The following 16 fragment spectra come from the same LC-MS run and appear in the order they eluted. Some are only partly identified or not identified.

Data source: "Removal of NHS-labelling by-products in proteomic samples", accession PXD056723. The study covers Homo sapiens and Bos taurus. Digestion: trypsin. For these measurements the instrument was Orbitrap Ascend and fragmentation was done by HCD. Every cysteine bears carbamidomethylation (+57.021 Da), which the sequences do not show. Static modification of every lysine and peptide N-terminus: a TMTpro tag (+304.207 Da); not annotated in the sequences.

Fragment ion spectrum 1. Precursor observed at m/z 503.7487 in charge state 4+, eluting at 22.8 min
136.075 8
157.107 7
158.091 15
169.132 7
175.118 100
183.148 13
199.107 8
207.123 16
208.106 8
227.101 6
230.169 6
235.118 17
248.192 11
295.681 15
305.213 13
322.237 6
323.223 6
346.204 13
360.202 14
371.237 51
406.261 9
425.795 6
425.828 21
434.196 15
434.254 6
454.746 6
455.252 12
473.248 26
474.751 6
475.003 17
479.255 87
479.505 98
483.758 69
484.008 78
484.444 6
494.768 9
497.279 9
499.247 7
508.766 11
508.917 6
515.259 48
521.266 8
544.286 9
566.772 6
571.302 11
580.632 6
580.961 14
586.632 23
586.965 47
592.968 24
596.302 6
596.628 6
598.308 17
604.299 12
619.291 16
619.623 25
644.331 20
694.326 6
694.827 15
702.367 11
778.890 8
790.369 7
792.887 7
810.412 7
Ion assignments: [(175.118, "y1 +R"), (371.237, "y3 +PV"), (434.254, "b1 +E"), (295.681, "b2²⁺ +R"), (360.202, "b3²⁺ +E"), (473.248, "b5²⁺ +PE"), (508.766, "b6²⁺ +A"), (544.286, "b7²⁺ +A"), (157.107, "y1-H2O"), (158.091, "y1-NH3"), (497.279, "y5-H3PO4"), (598.308, "y12-H3PO4²⁺"), (702.367, "b3-NH3"), (406.261, "a1"), (479.255, "prec-H3PO4⁴⁺"), (499.247, "prec-H2O⁴⁺"), (305.213, "tag ion"), (479.505, "prec-H3PO4⁴⁺ isotope")]
Best match: EREPEAASSRGS(ph)PVR (85%) / EREPEAAS(ph)SRGSPVR (5%) / EREPEAASS(ph)RGSPVR (5%)
Same sequence; the site is what is uncertain.
Precursor mass error: -7.5 ppm | Backbone bonds with an ion: 8 of 14

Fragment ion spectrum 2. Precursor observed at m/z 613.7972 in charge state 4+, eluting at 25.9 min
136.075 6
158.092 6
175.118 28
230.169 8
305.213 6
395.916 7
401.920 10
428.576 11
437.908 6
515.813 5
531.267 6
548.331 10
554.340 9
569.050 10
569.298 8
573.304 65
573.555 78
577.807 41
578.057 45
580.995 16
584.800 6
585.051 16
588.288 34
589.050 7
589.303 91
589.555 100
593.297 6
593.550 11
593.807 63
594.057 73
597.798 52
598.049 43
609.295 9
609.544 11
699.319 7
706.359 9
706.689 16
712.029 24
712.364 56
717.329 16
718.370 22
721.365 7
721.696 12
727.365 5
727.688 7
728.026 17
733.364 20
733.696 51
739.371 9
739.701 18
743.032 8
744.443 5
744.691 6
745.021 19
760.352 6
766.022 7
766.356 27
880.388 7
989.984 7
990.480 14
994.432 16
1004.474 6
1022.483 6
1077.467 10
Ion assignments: [(175.118, "y1 +R"), (531.267, "y5"), (588.288, "y6 +G"), (717.329, "y7 +E"), (880.388, "y8 +Y"), (994.432, "y9 +N"), (437.908, "b6³⁺"), (158.092, "y1-NH3"), (699.319, "y7-H2O"), (1077.467, "y10-CH4SO"), (721.365, "b7-NH3²⁺"), (589.303, "prec-H3PO4⁴⁺"), (597.798, "prec-CH4SO⁴⁺"), (609.295, "prec-H2O⁴⁺"), (609.544, "prec-NH3⁴⁺"), (136.075, "imm. Y"), (305.213, "tag ion"), (589.555, "prec-H3PO4⁴⁺ isotope"), (598.049, "prec-CH4SO⁴⁺ isotope")]
Best match: RGS(ph)KGHM(ox)NYEGPGMAR (90%)
Precursor mass error: -8.2 ppm | Backbone bonds with an ion: 7 of 15 | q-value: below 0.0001

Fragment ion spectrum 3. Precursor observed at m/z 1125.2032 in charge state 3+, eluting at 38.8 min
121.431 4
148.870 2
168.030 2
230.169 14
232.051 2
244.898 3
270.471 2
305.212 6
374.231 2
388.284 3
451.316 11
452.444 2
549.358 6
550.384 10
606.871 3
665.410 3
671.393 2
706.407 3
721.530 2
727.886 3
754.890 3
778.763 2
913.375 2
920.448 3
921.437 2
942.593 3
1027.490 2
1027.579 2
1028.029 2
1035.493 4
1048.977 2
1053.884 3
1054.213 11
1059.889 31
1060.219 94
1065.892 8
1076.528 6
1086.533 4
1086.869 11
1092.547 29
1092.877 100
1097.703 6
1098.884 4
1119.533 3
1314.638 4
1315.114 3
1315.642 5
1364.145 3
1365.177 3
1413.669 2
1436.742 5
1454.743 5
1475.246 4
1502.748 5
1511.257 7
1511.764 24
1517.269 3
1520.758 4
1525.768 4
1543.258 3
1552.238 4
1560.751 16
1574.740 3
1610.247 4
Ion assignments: [(451.316, "y1 +K"), (550.384, "y2 +V"), (665.410, "y3 +D"), (1097.703, "y4 +K"), (549.358, "y4²⁺"), (606.871, "y5²⁺ +D"), (671.393, "y6²⁺ +E"), (754.890, "y7²⁺ +S(ph)"), (727.886, "b8²⁺"), (1436.742, "b8-H2O"), (1092.547, "prec-H3PO4³⁺"), (1119.533, "prec-NH3³⁺"), (305.212, "tag ion"), (1092.877, "prec-H3PO4³⁺ isotope")]
Best match: SGKNSQEDS(ph)EDS(ph)EDKDVK (65%) / S(ph)GKNSQEDSEDS(ph)EDKDVK (10%) / SGKNS(ph)QEDSEDS(ph)EDKDVK (10%)
Same sequence; the site is what is uncertain.

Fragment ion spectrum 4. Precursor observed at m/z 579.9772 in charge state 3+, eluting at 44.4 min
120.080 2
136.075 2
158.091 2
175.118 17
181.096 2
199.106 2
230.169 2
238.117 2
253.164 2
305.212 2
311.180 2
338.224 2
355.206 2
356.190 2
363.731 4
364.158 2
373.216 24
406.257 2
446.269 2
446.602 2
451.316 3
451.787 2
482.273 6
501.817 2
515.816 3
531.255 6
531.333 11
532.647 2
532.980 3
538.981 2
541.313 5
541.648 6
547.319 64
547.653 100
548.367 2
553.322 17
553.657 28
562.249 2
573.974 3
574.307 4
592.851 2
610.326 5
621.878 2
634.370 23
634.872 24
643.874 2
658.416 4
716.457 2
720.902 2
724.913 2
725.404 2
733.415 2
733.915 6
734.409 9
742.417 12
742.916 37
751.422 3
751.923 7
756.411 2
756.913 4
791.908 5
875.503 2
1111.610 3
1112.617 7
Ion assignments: [(175.118, "y1 +R"), (373.216, "y3 +PT"), (406.257, "b1 +T"), (338.224, "b3²⁺ +LR"), (451.787, "b5²⁺ +LN"), (515.816, "b6²⁺ +Q"), (592.851, "b8²⁺ +PG"), (158.091, "y1-NH3"), (355.206, "y3-H2O"), (356.190, "y3-NH3"), (610.326, "y6-H3PO4"), (658.416, "b3-NH3"), (634.370, "b9-H3PO4²⁺"), (733.415, "b11-H3PO4²⁺"), (547.319, "prec-H3PO4³⁺"), (573.974, "prec-H2O³⁺"), (574.307, "prec-NH3³⁺"), (305.212, "tag ion"), (547.653, "prec-H3PO4³⁺ isotope"), (634.872, "b9-H3PO4²⁺ isotope")]
Best match: TLRLNQPGT(ph)PTR (99%)
Precursor mass error: -9.3 ppm | Backbone bonds with an ion: 7 of 11 | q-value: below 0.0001

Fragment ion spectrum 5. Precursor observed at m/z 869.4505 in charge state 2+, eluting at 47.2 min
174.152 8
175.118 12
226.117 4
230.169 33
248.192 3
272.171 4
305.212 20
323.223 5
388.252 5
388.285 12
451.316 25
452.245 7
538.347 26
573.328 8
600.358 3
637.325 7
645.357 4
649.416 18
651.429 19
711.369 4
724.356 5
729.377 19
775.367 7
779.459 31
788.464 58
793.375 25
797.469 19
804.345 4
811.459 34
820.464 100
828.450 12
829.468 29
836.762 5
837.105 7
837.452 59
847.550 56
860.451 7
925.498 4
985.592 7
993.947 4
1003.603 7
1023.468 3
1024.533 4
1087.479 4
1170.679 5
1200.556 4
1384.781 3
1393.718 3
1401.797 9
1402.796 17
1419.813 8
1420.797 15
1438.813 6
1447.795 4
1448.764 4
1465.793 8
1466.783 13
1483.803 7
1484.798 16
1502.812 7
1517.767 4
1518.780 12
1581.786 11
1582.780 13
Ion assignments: [(451.316, "y1 +K"), (538.347, "y2 +S"), (651.429, "y3 +L"), (847.550, "y5 +PV"), (452.245, "b1 +M(ox)"), (637.325, "b3 +AN"), (724.356, "b4 +S"), (1087.479, "b7 +S(ph)PV"), (1200.556, "b8 +L"), (1003.603, "y7-H3PO4"), (573.328, "b3-CH4SO"), (793.375, "b5-H3PO4"), (1023.468, "b7-CH4SO"), (820.464, "prec-H3PO4²⁺"), (837.452, "prec-CH4SO²⁺"), (860.451, "prec-H2O²⁺"), (305.212, "tag ion")]
Best match: M(ox)ANSS(ph)PVLSK (99%)
Precursor mass error: -9.5 ppm | Backbone bonds with an ion: 7 of 9 | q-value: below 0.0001

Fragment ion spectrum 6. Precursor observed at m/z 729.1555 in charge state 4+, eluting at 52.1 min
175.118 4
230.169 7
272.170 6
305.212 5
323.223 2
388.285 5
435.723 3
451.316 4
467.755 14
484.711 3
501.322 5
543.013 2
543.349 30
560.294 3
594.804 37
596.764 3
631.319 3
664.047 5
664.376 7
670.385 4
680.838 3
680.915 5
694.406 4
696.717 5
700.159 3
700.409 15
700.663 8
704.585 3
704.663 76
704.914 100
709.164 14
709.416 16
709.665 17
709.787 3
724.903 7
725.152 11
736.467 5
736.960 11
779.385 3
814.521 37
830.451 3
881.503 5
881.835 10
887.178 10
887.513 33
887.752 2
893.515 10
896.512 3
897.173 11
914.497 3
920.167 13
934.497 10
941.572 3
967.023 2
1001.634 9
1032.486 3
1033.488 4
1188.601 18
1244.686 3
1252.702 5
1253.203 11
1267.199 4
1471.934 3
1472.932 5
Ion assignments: [(175.118, "y1 +R"), (272.170, "y2 +P"), (1001.634, "y6"), (501.322, "y6²⁺"), (814.521, "y9²⁺ +PPK"), (543.349, "y9³⁺"), (934.497, "b6"), (467.755, "b6²⁺"), (560.294, "b8²⁺ +AN"), (941.572, "y12-H3PO4²⁺"), (1188.601, "b9-H3PO4"), (594.804, "b9-H3PO4²⁺"), (704.663, "prec-H3PO4⁴⁺"), (724.903, "prec-NH3⁴⁺"), (305.212, "tag ion"), (704.914, "prec-H3PO4⁴⁺ isotope"), (725.152, "prec-NH3⁴⁺ isotope")]
Best match: RVGMADANS(ph)PPKPLSKPR (90%)
Precursor mass error: -10.7 ppm | Backbone bonds with an ion: 6 of 17 | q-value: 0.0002

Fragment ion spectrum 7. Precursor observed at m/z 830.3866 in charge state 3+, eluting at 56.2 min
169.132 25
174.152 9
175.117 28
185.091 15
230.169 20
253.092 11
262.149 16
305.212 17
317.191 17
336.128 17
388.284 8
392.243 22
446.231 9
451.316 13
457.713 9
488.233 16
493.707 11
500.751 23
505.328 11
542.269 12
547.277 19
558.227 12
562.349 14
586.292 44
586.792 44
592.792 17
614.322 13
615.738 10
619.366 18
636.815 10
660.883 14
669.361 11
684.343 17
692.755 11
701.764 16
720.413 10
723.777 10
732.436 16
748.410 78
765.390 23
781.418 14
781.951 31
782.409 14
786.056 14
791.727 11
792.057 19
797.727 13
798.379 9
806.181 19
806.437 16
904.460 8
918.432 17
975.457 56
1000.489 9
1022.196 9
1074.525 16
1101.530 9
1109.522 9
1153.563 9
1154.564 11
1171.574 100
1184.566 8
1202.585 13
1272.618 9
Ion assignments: [(175.117, "y1 +R"), (317.191, "y3 +AA"), (446.231, "y4 +E"), (547.277, "y5 +T"), (684.343, "y6 +H"), (918.432, "y8 +SF"), (975.457, "y9 +G"), (488.233, "y9²⁺"), (1074.525, "y10 +V"), (1171.574, "y11 +P"), (586.292, "y11²⁺"), (1272.618, "y12 +T"), (636.815, "y12²⁺"), (392.243, "b1 +S"), (505.328, "b2 +L"), (562.349, "b3 +G"), (619.366, "b4 +G"), (748.410, "b5 +E"), (1153.563, "y11-H2O"), (904.460, "b7-H3PO4"), (720.413, "a5"), (797.727, "prec-H3PO4³⁺"), (305.212, "tag ion"), (586.792, "y11²⁺ isotope"), (1154.564, "y11-H2O isotope")]
Best match: SLGGESS(ph)GGTTPVGSFHTEAAR (55%) / SLGGES(ph)SGGTTPVGSFHTEAAR (35%) / SLGGESSGGT(ph)TPVGSFHTEAAR (5%)
Same sequence; the site is what is uncertain.

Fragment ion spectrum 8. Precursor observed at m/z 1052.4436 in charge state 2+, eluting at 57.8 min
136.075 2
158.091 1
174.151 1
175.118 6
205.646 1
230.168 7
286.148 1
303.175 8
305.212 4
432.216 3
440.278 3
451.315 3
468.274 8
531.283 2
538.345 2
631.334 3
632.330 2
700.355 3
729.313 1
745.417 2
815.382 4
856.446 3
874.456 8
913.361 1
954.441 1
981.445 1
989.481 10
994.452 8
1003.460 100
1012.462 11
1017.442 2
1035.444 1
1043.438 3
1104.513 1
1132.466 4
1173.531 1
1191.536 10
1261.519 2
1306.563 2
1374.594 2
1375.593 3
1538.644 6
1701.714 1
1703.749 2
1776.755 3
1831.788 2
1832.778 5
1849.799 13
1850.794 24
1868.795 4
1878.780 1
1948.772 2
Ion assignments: [(175.118, "y1 +R"), (303.175, "y2 +Q"), (432.216, "y3 +E"), (531.283, "y4 +V"), (632.330, "y5 +T"), (745.417, "y6 +L"), (874.456, "y7 +E"), (989.481, "y8 +D"), (1104.513, "y9 +D"), (1191.536, "y10 +S"), (1306.563, "y11 +D"), (468.274, "b1 +Y"), (631.334, "b2 +Y"), (913.361, "b4 +S(ph)D"), (158.091, "y1-NH3"), (286.148, "y2-NH3"), (856.446, "y7-H2O"), (1173.531, "y10-H2O"), (1375.593, "y12-H3PO4"), (1538.644, "y13-H3PO4"), (700.355, "b3-H3PO4"), (815.382, "b4-H3PO4"), (1017.442, "b6-H3PO4"), (1132.466, "b7-H3PO4"), (1374.594, "b9-H3PO4"), (1703.749, "b12-H3PO4"), (1831.788, "b13-H3PO4"), (440.278, "a1"), (1003.460, "prec-H3PO4²⁺"), (1043.438, "prec-H2O²⁺"), (136.075, "imm. Y"), (305.212, "tag ion")]
Best match: YYS(ph)DSDDELTVEQR (99%)
Precursor mass error: -13.3 ppm | Backbone bonds with an ion: 13 of 13 | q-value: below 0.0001

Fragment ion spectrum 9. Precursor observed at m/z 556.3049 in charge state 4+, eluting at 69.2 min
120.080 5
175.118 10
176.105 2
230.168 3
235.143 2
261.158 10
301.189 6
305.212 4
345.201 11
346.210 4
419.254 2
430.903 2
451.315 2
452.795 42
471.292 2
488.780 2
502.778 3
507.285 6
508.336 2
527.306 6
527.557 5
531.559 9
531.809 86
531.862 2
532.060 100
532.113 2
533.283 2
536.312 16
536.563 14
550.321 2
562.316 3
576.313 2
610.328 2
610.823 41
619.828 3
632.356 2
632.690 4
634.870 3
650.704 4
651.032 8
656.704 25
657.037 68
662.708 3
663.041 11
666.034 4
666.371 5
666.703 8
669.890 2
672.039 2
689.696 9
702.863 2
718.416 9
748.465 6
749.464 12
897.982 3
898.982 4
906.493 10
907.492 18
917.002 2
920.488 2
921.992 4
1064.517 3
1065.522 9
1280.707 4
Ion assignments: [(175.118, "y1 +R"), (452.795, "y5²⁺"), (419.254, "b1 +N"), (345.201, "b3²⁺ +NR"), (502.778, "b6²⁺ +PAF"), (576.313, "b7²⁺ +F"), (669.890, "y9-H3PO4²⁺"), (718.416, "y10-H3PO4²⁺"), (610.823, "b8-H3PO4²⁺"), (702.863, "b10-H3PO4²⁺"), (531.809, "prec-H3PO4⁴⁺"), (120.080, "imm. F"), (305.212, "tag ion"), (532.060, "prec-H3PO4⁴⁺ isotope")]
Best match: NNRPAFFS(ph)PSLKR (98%)
Precursor mass error: -5.1 ppm | Backbone bonds with an ion: 6 of 12 | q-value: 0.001

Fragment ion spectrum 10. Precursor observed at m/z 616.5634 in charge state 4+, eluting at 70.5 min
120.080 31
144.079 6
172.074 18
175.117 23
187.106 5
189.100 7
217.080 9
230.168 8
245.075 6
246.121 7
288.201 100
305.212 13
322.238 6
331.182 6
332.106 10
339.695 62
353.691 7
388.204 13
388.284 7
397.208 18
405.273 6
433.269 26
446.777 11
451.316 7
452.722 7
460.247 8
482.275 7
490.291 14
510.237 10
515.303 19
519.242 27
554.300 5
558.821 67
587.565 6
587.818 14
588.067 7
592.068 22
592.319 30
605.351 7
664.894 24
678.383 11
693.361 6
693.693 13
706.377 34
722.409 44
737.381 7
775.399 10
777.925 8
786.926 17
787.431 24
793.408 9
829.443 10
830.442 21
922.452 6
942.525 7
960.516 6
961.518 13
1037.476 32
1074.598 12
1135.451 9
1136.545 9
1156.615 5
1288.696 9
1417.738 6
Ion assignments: [(175.117, "y1 +R"), (288.201, "y2 +L"), (460.247, "y4 +GD"), (446.777, "y5²⁺ +K"), (515.303, "y6²⁺ +H"), (558.821, "y7²⁺ +S"), (664.894, "y9²⁺ +VI"), (722.409, "y10²⁺ +D"), (786.926, "y11²⁺ +E"), (830.442, "y12²⁺ +S"), (433.269, "b1 +Q"), (490.291, "b2 +G"), (1135.451, "b7"), (777.925, "y11-H2O²⁺"), (706.377, "b4-H3PO4"), (793.408, "b5-H3PO4"), (922.452, "b6-H3PO4"), (1037.476, "b7-H3PO4"), (1136.545, "b8-H3PO4"), (405.273, "a1"), (592.068, "prec-H3PO4⁴⁺"), (217.080, "int. SE"), (245.075, "int. ED"), (332.106, "int. SED"), (605.351, "int. KGD"), (120.080, "imm. F"), (305.212, "tag ion"), (592.319, "prec-H3PO4⁴⁺ isotope"), (787.431, "y11²⁺ isotope")]
Best match: QGS(ph)FSEDVISHKGDLR (95%)
Precursor mass error: -8.4 ppm | Backbone bonds with an ion: 12 of 15 | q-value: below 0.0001

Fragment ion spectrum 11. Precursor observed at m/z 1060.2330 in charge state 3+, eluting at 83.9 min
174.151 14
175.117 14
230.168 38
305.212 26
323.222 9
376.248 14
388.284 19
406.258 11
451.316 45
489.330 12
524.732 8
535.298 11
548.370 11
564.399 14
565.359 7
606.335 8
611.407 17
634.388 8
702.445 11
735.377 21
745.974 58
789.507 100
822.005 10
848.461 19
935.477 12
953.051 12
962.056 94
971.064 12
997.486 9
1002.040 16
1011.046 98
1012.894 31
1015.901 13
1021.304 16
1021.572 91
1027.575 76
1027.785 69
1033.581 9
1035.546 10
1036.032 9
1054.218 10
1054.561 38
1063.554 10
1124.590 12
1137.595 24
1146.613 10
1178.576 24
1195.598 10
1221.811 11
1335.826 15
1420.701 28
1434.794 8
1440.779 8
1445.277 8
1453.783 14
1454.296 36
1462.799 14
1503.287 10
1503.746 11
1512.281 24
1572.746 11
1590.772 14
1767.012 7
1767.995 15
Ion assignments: [(451.316, "y1 +K"), (564.399, "y2 +I"), (789.507, "y4 +PQ"), (1221.811, "y5 +K"), (611.407, "y5²⁺"), (745.974, "y8²⁺ +PTA"), (406.258, "b1 +T"), (535.298, "b2 +E"), (606.335, "b3 +A"), (735.377, "b4 +E"), (848.461, "b5 +L"), (1063.554, "b7 +SQ"), (1178.576, "b8 +D"), (1420.701, "b10 +LE"), (1195.598, "b16²⁺"), (1503.746, "b11-H2O"), (1590.772, "b12-H3PO4"), (1146.613, "b16-H3PO4²⁺"), (1027.575, "prec-H3PO4³⁺"), (1054.218, "prec-H2O³⁺"), (1054.561, "prec-NH3³⁺"), (702.445, "int. PTAK"), (305.212, "tag ion")]
Best match: TEAELSQDLETS(ph)PTAKPQIK (85%) / TEAELSQDLET(ph)SPTAKPQIK (15%)
Same sequence; the site is what is uncertain.
Precursor mass error: -6.9 ppm | Backbone bonds with an ion: 13 of 19

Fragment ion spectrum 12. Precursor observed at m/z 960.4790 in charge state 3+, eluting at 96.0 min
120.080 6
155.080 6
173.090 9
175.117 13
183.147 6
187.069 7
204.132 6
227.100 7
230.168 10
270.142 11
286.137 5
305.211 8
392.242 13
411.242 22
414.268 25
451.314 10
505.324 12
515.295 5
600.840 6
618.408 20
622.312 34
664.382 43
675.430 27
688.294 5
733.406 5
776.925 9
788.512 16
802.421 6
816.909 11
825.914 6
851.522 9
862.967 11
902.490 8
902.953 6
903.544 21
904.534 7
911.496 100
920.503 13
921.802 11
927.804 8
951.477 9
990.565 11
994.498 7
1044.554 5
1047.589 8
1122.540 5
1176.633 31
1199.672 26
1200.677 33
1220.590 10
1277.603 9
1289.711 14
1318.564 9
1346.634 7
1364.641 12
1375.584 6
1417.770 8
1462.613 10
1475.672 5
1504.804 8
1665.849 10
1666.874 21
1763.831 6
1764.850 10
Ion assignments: [(175.117, "y1 +R"), (411.242, "y3 +HV"), (664.382, "y6 +PGV"), (1318.564, "y12"), (1375.584, "y13 +G"), (688.294, "y13²⁺"), (1462.613, "y14 +S"), (392.242, "b1 +S"), (505.324, "b2 +L"), (618.408, "b3 +L"), (675.430, "b4 +G"), (788.512, "b5 +L"), (903.544, "b6 +D"), (990.565, "b7 +S"), (1047.589, "b8 +G"), (1176.633, "b9 +E"), (1289.711, "b10 +L"), (1417.770, "b11 +Q"), (1504.804, "b12 +S"), (733.406, "y7-H3PO4"), (994.498, "y10-H3PO4"), (1220.590, "y12-H3PO4"), (1277.603, "y13-H3PO4"), (1364.641, "y14-H3PO4"), (927.804, "prec-H3PO4³⁺"), (155.080, "int. GP"), (187.069, "int. GE"), (227.100, "int. PE"), (286.137, "int. GLD"), (305.211, "tag ion")]
Best match: SLLGLDSGELQSGPESSSS(ph)PGVHVR (85%)
Precursor mass error: +4.1 ppm | Backbone bonds with an ion: 16 of 24

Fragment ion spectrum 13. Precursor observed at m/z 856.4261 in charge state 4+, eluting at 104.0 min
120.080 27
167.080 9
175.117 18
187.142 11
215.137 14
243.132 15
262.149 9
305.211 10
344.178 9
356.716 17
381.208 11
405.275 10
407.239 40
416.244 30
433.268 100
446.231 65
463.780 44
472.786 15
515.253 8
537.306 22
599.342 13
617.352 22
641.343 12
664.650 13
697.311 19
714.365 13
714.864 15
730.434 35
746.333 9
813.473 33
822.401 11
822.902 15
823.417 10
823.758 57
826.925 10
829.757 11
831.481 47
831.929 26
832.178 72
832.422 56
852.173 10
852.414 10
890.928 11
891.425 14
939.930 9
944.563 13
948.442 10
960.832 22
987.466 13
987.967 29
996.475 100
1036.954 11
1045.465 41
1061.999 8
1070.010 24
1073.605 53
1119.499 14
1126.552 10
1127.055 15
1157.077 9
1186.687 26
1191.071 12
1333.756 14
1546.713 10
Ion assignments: [(175.117, "y1 +R"), (262.149, "y2 +S"), (446.231, "y4 +PS"), (1045.465, "y18²⁺"), (697.311, "y18³⁺"), (746.333, "y19³⁺ +F"), (433.268, "b1 +Q"), (617.352, "b3 +PS"), (730.434, "b4 +L"), (831.481, "b5 +T"), (944.563, "b6 +L"), (1073.605, "b7 +E"), (1186.687, "b8 +L"), (1333.756, "b9 +F"), (515.253, "y5-H3PO4"), (714.365, "y13-H3PO4²⁺"), (822.401, "y15-H3PO4²⁺"), (890.928, "y16-H3PO4²⁺"), (996.475, "y18-H3PO4²⁺"), (1036.954, "y18-NH3²⁺"), (1070.010, "y19-H3PO4²⁺"), (1126.552, "y20-H3PO4²⁺"), (1191.071, "y21-H3PO4²⁺"), (599.342, "b3-H2O"), (813.473, "b5-H2O"), (405.275, "a1"), (831.929, "prec-H3PO4⁴⁺"), (852.173, "prec-NH3⁴⁺"), (187.142, "int. LT-CO"), (215.137, "int. LT"), (243.132, "int. LE"), (344.178, "int. TLE"), (641.343, "int. PSLTLE"), (120.080, "imm. F"), (305.211, "tag ion"), (714.864, "y13-H3PO4²⁺ isotope"), (822.902, "y15-H3PO4²⁺ isotope"), (832.178, "prec-H3PO4⁴⁺ isotope"), (832.422, "prec-H3PO4⁴⁺ 2nd isotope"), (891.425, "y16-H3PO4²⁺ isotope"), (1127.055, "y20-H3PO4²⁺ isotope")]
Best match: QPSLTLELFPNHTDNLNSSQRLS(ph)PSSR (90%)
Precursor mass error: -5.8 ppm | Backbone bonds with an ion: 11 of 26

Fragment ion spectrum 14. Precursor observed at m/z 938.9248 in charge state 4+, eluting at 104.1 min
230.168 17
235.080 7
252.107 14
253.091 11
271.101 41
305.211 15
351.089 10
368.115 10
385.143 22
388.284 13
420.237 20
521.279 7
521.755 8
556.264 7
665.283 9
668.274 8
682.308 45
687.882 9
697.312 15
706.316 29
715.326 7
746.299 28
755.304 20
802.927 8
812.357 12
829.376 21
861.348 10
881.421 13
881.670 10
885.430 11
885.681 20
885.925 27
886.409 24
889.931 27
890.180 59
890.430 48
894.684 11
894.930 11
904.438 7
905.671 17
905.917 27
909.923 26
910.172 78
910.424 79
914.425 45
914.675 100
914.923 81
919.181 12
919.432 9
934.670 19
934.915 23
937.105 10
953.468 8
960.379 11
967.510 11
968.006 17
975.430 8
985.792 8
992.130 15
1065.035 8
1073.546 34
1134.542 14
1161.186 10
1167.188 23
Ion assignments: [(271.101, "y2 +HD"), (385.143, "y3 +N"), (682.308, "y6 +PSI"), (829.376, "y7 +F"), (687.882, "y9²⁺ +LK"), (802.927, "y11²⁺ +TE"), (967.510, "y14²⁺ +SEI"), (1073.546, "y16²⁺ +PD"), (420.237, "b1 +D"), (521.279, "b2 +T"), (886.409, "b5 +YSD"), (521.755, "b6²⁺ +R"), (975.430, "b20³⁺"), (253.091, "y2-H2O"), (368.115, "y3-NH3"), (665.283, "y6-NH3"), (812.357, "y7-NH3"), (1065.035, "y16-NH3²⁺"), (556.264, "b7-H3PO4²⁺"), (668.274, "b9-H3PO4²⁺"), (755.304, "b11-H3PO4²⁺"), (861.348, "b13-H3PO4²⁺"), (914.425, "prec-H3PO4⁴⁺"), (934.670, "prec-NH3⁴⁺"), (305.211, "tag ion"), (914.675, "prec-H3PO4⁴⁺ isotope"), (914.923, "prec-H3PO4⁴⁺ 2nd isotope"), (934.915, "prec-NH3⁴⁺ isotope"), (968.006, "y14²⁺ isotope")]
Best match: DTYSDRS(ph)GS(ph)SSPDSEITELKFPSINHD (40%) / DTYSDRS(ph)GSSS(ph)PDSEITELKFPSINHD (30%) / DTYSDRSGS(ph)SS(ph)PDSEITELKFPSINHD (10%) / DTYSDRSGSS(ph)S(ph)PDSEITELKFPSINHD (5%)
Same sequence; the site is what is uncertain.

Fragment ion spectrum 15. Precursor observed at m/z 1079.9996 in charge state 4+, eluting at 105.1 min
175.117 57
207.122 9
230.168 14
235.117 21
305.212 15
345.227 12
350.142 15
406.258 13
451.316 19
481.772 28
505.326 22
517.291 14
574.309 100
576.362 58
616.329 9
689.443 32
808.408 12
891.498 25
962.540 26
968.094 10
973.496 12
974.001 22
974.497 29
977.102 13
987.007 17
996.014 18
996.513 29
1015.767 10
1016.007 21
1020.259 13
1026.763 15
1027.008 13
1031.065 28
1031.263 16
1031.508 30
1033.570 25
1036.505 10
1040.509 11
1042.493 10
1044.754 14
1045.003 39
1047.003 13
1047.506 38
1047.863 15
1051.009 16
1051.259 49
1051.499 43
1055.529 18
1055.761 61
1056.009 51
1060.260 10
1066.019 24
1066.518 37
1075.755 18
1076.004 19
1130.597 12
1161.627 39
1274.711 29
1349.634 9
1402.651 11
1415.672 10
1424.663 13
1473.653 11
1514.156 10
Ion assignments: [(175.117, "y1 +R"), (574.309, "y10²⁺"), (1045.003, "y19²⁺"), (406.258, "b1 +T"), (505.326, "b2 +V"), (576.362, "b3 +A"), (689.443, "b4 +I"), (891.498, "b6 +SD"), (962.540, "b7 +A"), (1033.570, "b8 +A"), (1161.627, "b9 +Q"), (1274.711, "b10 +L"), (1130.597, "y10-NH3"), (996.014, "y19-H3PO4²⁺"), (1036.505, "y19-NH3²⁺"), (1016.007, "b16-NH3²⁺"), (1066.019, "b17-H3PO4²⁺"), (1055.529, "prec-H3PO4⁴⁺"), (1075.755, "prec-NH3⁴⁺"), (207.122, "int. PH-CO"), (235.117, "int. PH"), (350.142, "int. PHD"), (305.212, "tag ion"), (996.513, "y19-H3PO4²⁺ isotope"), (1066.518, "b17-H3PO4²⁺ isotope"), (1076.004, "prec-NH3⁴⁺ isotope")]
Best match: TVAISDAAQLPHDYCTT(ph)PGGTLFSTT(ph)PGGTRIIYDR (40%) / TVAISDAAQLPHDYCTT(ph)PGGTLFS(ph)TTPGGTRIIYDR (25%) / TVAISDAAQLPHDYCTT(ph)PGGT(ph)LFSTTPGGTRIIYDR (10%) / TVAISDAAQLPHDYCTT(ph)PGGTLFST(ph)TPGGTRIIYDR (5%)
Same sequence; the site is what is uncertain.

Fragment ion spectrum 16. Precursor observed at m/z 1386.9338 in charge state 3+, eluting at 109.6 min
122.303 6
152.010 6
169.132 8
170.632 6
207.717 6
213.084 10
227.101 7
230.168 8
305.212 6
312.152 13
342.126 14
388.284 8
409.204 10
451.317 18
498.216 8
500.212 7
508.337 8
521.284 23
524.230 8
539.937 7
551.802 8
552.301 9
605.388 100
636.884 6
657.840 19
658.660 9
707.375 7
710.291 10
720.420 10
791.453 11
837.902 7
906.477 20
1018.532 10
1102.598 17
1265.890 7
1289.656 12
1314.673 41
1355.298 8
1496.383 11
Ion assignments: [(451.317, "y1 +K"), (508.337, "y2 +G"), (605.388, "y3 +P"), (720.420, "y4 +D"), (791.453, "y5 +A"), (906.477, "y6 +D"), (1102.598, "y8 +PV"), (551.802, "y8²⁺"), (1314.673, "y10 +PD"), (657.840, "y10²⁺"), (707.375, "y11²⁺ +V"), (521.284, "b2 +TD"), (1018.532, "b7"), (213.084, "int. DP"), (227.101, "int. EP"), (312.152, "int. VPD"), (342.126, "int. PED"), (409.204, "int. VPDP"), (498.216, "int. PVDAD"), (524.230, "int. PDPVD"), (305.212, "tag ion"), (552.301, "y8²⁺ isotope")]
Best match: TDPASLETGQDS(ph)EDDSGEPEDWVPDPVDADPGK (35%) / TDPASLETGQDSEDDS(ph)GEPEDWVPDPVDADPGK (30%) / TDPASLET(ph)GQDSEDDSGEPEDWVPDPVDADPGK (20%)
Same sequence; the site is what is uncertain.